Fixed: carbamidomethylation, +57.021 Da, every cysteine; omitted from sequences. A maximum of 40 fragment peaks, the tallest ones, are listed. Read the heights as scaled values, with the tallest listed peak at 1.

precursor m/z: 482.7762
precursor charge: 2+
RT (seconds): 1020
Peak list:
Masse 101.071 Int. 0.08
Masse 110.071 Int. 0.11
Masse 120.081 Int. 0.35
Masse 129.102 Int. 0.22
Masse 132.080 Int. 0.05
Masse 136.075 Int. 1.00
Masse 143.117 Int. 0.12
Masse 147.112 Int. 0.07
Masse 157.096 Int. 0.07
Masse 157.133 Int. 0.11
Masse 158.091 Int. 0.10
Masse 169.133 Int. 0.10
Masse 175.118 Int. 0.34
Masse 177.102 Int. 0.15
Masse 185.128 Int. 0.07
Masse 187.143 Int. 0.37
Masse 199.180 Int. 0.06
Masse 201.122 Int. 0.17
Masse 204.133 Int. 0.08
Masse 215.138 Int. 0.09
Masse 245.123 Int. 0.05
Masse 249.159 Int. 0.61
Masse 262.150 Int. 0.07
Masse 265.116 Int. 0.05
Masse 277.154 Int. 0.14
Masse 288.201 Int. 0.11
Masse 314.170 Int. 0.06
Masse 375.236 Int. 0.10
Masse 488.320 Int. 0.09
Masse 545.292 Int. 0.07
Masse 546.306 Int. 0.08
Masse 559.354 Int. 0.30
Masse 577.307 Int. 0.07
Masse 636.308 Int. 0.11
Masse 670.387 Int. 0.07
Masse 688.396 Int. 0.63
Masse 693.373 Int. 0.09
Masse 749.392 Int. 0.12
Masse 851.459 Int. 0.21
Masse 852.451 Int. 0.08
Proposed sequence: LYEALLSR
Confidence: 99%
Mods: none; Elemental formula: C44H73N11O13; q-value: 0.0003
Ions assigned: 175.118 y1; 262.150 y2; 375.236 y3; 488.320 y4; 559.354 y5; 688.396 y6; 851.459 y7; 277.154 b2; 158.091 y1-17; 245.123 y2-17; 670.387 y6-18; 249.159 a2; 157.133 int. AL-28; 185.128 int. AL; 201.122 int. LS; 314.170 int. EAL; 136.075 Imm-Y

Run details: Digestion of the proteins employed trypsin. Instrument: Q Exactive HF (fragmentation by HCD).